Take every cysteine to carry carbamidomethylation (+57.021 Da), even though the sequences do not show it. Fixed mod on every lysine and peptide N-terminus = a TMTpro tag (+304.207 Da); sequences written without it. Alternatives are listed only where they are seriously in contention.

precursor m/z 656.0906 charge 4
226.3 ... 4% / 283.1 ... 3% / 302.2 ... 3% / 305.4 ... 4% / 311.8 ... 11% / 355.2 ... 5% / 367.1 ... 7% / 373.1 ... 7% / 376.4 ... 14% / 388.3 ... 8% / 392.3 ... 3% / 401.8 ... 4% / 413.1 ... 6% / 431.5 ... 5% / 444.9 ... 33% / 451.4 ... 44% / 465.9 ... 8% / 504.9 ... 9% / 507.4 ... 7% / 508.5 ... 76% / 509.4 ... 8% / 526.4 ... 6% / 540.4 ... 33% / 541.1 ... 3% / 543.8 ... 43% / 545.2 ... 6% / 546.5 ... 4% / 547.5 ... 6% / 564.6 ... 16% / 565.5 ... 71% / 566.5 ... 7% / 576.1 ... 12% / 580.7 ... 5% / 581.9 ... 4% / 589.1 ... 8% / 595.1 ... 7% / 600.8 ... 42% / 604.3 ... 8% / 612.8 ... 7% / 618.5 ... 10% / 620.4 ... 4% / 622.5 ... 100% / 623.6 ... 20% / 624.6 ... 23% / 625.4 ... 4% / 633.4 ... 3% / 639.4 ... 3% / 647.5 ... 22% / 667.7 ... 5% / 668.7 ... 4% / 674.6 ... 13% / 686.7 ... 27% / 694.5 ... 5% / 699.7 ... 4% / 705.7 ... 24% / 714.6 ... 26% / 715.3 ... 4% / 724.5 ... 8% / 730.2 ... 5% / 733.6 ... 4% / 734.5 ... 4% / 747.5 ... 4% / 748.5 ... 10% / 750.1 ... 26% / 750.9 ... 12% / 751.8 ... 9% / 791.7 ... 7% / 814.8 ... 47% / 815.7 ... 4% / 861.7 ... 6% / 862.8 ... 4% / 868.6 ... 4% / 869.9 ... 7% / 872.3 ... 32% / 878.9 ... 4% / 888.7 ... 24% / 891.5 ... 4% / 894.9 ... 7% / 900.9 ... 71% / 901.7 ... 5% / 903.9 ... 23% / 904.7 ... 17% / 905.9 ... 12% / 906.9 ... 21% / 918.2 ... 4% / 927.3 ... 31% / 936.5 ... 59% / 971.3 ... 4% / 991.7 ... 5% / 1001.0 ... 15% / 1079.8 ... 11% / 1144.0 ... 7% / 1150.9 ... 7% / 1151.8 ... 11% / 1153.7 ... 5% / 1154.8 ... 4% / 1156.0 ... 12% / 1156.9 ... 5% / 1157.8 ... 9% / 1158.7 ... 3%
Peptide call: LQQQQRPEDAEDGAEGGGK
Certainty: very high
Other candidates: none in contention
PTMs: only the fixed ones
Formula: C96[13C]14H179N29[15N]4O40
Share of listed intensity explained: 47%
Protein match: RNA cytosine C(5)-methyltransferase NSUN2 (NSUN2, Q08J23)
Location: 10-28
Residues whose order the peaks leave open: L1-Q2, Q4-R6, P7-D9
Fragment annotation:
622.5 → y4
508.5 → y2
900.9 → b13++
565.5 → y3
814.8 → b11++
451.4 → y1
543.8 → b6++
872.3 → b12++
927.3 → b14-H2O++
750.1 → b10++
714.6 → b9++
705.7 → b9-H2O++
623.6 → y4 13C
376.4 → y5++
674.6 → b3
311.8 → y4++
509.4 → y2 13C
566.5 → y3 13C
546.5 → b2

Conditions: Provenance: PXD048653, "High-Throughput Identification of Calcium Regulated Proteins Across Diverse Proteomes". Source organism: Homo sapiens. The sample: strain: HEK293T; material: cell lysate, soluble fraction after heating; treatment: thermal gradient 42-62 °C (PISA). The protease here was trypsin. Instrument used: Orbitrap Eclipse. Fragmentation used: CID. Fragment masses are of low resolution, good to about 0.5 m/z.